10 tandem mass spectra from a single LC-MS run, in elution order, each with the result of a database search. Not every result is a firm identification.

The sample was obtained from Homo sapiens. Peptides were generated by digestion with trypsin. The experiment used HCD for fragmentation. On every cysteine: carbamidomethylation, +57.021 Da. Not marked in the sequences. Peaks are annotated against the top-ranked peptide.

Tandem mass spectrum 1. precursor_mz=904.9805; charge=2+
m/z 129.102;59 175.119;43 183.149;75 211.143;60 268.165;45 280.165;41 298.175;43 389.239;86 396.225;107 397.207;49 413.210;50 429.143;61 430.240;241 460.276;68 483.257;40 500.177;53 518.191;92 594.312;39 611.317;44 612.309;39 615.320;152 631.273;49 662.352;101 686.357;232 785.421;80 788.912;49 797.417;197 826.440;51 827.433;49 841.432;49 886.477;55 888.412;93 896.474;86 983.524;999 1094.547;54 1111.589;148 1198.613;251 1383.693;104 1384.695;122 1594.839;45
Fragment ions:
175.119	y1
183.149	PL-CO internal
211.143	PL internal
268.165	PLG internal
280.165	SPL-H2O internal
298.175	SPL internal
396.225	PLGQ internal
413.210	y4-NH3
430.240	y4
483.257	y10-H2O++
611.317	PLGQSQ internal
615.320	y6
686.357	y7
785.421	y8
788.912	y16-NH3++
797.417	y16++
826.440	b8
886.477	y9
896.474	p-NH3++
983.524	y10
1094.547	y11-NH3
1111.589	y11
1198.613	y12
1383.693	y14
1384.695	y14 M+1
Sequence: KSPLGQSQPTVAGQPSAR (99%)

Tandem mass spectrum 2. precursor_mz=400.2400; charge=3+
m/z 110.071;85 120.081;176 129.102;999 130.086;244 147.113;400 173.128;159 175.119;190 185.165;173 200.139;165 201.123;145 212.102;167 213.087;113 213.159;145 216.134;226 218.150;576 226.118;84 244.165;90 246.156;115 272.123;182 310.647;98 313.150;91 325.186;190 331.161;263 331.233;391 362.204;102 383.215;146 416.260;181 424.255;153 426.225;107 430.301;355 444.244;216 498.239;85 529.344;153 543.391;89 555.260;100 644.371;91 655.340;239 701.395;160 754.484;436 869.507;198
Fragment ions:
129.102	y1-H2O
130.086	y1-NH3
147.113	y1
173.128	a2
185.165	IV-CO internal
200.139	y2-H2O
201.123	b2
212.102	PN internal
213.087	DP internal
213.159	IV internal
216.134	SK internal
218.150	y2
313.150	SKD-H2O internal
325.186	PNI internal
331.161	SKD internal
331.233	y3
424.255	PNIV internal
430.301	y4
444.244	b4
543.391	y5
655.340	b6
754.484	y7
869.507	y8
Sequence: LSKDPNIVIAK at M+1 (90%)

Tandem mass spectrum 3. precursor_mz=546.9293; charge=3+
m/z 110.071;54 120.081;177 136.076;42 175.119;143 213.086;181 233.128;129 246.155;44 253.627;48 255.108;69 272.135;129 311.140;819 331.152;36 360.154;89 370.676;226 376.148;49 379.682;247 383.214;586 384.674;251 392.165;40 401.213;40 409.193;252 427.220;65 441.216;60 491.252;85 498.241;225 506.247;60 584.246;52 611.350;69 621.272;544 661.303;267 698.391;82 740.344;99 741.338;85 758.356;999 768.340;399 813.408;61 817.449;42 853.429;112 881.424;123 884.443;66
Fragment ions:
110.071	imm H
120.081	imm F
136.076	imm Y
175.119	y1
213.086	PD internal
246.155	y2
253.627	b4++
255.108	b2-NH3
272.135	b2
311.140	b5++
331.152	y5++
360.154	PDF internal
370.676	y6-H2O++
376.148	PYD internal
379.682	y6++
383.214	y3
384.674	b6++
392.165	b3-NH3
409.193	b3
427.220	y7-H2O++
441.216	b7++
498.241	y4
506.247	b4
584.246	PYDHA internal
621.272	b5
661.303	y5
740.344	y6-H2O
758.356	y6
768.340	b6
853.429	y7-H2O
881.424	b7
Sequence: N(deam)RHPDFLPYDHAR (99%)

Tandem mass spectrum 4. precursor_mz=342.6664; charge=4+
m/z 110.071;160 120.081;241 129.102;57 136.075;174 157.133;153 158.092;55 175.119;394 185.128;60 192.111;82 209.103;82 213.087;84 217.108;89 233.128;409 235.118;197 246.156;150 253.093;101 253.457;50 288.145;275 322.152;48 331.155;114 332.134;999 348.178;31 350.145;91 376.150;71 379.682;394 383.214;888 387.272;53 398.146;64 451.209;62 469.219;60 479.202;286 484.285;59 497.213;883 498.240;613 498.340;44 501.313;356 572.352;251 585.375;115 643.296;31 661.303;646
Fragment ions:
110.071	imm H
120.081	imm F
136.075	imm Y
158.092	y1-NH3
175.119	y1
192.111	y3++
209.103	HA internal
213.087	PD internal
217.108	b2-H2O
235.118	b2
246.156	y2
253.093	DH internal
253.457	y6+++
322.152	a3
331.155	y5++
332.134	b3-H2O
350.145	b3
376.150	PYD internal
379.682	y6++
383.214	y3
469.219	a4
479.202	b4-H2O
497.213	b4
498.240	y4
643.296	y5-H2O
661.303	y5
Sequence: HPDFLPYDHAR (99%)

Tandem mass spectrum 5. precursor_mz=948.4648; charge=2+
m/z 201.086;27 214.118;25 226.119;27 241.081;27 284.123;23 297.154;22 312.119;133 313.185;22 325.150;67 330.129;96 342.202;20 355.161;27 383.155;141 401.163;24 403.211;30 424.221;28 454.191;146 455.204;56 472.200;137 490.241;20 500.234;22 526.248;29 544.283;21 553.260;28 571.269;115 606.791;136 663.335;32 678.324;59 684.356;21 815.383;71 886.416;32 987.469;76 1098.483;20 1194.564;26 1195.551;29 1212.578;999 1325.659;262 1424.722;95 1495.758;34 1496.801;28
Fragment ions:
201.086	EA internal
214.118	AAA internal
226.119	PQ internal
241.081	b2-H2O
312.119	b3-H2O
313.185	AAAV internal
330.129	b3
383.155	b4-H2O
401.163	b4
403.211	y3
454.191	b5-H2O
472.200	b5
490.241	y4
553.260	b6-H2O
571.269	b6
606.791	y11++
663.335	y12++
678.324	y6
684.356	b7
815.383	y7
886.416	y8
987.469	y9
1098.483	y10-NH3
1194.564	y11-H2O
1195.551	y11-NH3
1212.578	y11
1325.659	y12
1424.722	y13
1495.758	y14
Sequence: EEAAAVLPQTAHSTSPMR (99%)

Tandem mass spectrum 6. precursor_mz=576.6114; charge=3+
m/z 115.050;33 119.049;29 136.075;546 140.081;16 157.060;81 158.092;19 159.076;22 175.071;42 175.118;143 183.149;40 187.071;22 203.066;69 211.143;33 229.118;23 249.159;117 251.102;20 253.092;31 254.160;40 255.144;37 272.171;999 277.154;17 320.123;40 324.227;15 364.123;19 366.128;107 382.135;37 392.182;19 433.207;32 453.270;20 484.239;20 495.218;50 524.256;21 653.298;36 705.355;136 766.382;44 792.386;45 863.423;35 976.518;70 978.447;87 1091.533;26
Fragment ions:
136.075	imm Y
158.092	y1-NH3
159.076	AS internal
175.071	a2
175.118	y1
183.149	PI-CO internal
187.071	N(deam)A internal
203.066	b2
211.143	PI internal
229.118	IN(deam) internal
249.159	YI-CO internal
253.092	HD internal
254.160	y2-H2O
255.144	y2-NH3
272.171	y2
277.154	YI internal
324.227	PII internal
364.123	EHD-H2O internal
366.128	b3
382.135	EHD internal
392.182	DYI internal
453.270	PIIE internal
495.218	IEHD internal
524.256	y4
653.298	y5
705.355	PIIEHD internal
766.382	y6
976.518	y8
Sequence: SDYIN(deam)ASPIIEHDPR (99%)

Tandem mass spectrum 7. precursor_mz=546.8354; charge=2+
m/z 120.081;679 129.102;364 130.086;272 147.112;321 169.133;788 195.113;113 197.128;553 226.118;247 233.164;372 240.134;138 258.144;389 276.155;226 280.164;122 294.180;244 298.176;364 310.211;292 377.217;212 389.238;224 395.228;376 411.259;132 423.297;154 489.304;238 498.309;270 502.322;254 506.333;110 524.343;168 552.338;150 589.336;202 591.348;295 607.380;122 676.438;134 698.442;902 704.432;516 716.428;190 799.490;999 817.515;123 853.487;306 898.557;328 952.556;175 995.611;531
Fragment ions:
129.102	y1-H2O
130.086	y1-NH3
147.112	y1
169.133	PV-CO internal
195.113	b2
197.128	PV internal
258.144	y2-H2O
276.155	y2
280.164	PVT-H2O internal
294.180	b3
298.176	PVT internal
310.211	PVL internal
377.217	b4-H2O
389.238	y3
395.228	b4
411.259	TPVL internal
423.297	PVLL internal
489.304	y9-H2O++
498.309	y9++
502.322	y4
552.338	PVLLE internal
591.348	b6
607.380	PVTPVL internal
676.438	a7
698.442	y6
704.432	b7
799.490	y7
817.515	b8
898.557	y8
995.611	y9
Sequence: PPVTPVLLEK (99%)

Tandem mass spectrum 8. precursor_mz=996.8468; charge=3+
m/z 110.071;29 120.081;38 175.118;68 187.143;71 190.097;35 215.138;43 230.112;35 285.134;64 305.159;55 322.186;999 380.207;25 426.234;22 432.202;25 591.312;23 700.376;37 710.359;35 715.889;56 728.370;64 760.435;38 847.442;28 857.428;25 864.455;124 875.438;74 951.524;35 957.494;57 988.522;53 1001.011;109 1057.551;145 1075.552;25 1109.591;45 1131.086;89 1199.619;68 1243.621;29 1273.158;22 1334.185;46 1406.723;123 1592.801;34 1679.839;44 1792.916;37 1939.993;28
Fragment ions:
110.071	imm H
120.081	imm F
175.118	y1
187.143	a2
215.138	b2
230.112	TQ internal
285.134	FH internal
305.159	y2-NH3
322.186	y2
426.234	b4-H2O
432.202	FHF internal
591.312	b5
700.376	a6
710.359	b6-H2O
715.889	y13++
728.370	b6
760.435	y6
847.442	a7
857.428	b7-H2O
864.455	y16++
875.438	b7
957.494	y17++
988.522	b8
1001.011	y18++
1057.551	y19++
1075.552	b9
1131.086	y20++
1199.619	y21++
1243.621	b10-H2O
1273.158	y22++
1334.185	b24++
Sequence: TLTQFHFLSWPAEGTPASTRPLLDFR (90%)

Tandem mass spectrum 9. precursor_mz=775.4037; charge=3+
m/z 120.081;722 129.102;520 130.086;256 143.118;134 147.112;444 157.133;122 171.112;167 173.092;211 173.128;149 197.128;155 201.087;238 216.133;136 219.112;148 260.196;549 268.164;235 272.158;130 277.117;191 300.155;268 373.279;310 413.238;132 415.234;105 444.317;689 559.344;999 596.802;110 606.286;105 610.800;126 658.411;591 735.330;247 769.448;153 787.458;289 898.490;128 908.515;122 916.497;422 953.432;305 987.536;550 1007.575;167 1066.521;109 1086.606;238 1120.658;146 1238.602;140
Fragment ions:
120.081	imm F
129.102	y1-H2O
130.086	y1-NH3
143.118	AV-CO internal
147.112	y1
171.112	AV internal
173.092	TA internal
201.087	AE internal
216.133	b2
219.112	FA internal
260.196	y2
272.158	TAV internal
277.117	FE internal
300.155	VAE internal
373.279	y3
413.238	N(deam)AIL internal
444.317	y4
559.344	y5
606.286	b5
610.800	b11-H2O++
658.411	y6
735.330	b6
769.448	y7-H2O
787.458	y7
898.490	y8-H2O
916.497	y8
953.432	b8
987.536	y9
1066.521	b9
1086.606	y10
1238.602	b11
Sequence: SKDQFEFALTAVAEEVN(deam)AILK (99%)

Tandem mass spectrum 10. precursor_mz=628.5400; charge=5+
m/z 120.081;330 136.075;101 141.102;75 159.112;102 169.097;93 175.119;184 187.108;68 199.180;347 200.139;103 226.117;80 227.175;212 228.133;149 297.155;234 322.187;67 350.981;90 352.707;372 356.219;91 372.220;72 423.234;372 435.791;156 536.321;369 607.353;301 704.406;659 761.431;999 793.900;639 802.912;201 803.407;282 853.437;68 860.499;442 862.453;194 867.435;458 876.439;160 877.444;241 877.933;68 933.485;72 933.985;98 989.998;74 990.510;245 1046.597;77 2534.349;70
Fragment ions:
120.081	imm F
141.102	PA-CO internal
159.112	SV-CO internal
169.097	PA internal
175.119	y1
187.108	SV internal
199.180	a2
200.139	IN-CO internal
226.117	GPA internal
227.175	b2
228.133	IN internal
322.187	y2
352.707	y6++
356.219	b3
423.234	y3
536.321	y4
607.353	y5
704.406	y6
761.431	y7
793.900	b15-H2O++
802.912	b15++
803.407	b15++ M+1
860.499	y8
867.435	b16-H2O++
876.439	b16++
989.998	b18++
1046.597	y10
Sequence: LLEILAEHVHMSSGSFINISVVGPALTFR at M+1 (80%); alternatively LLEILAEHVHMSSGSFIN(deam)ISVVGPALTFR (5%)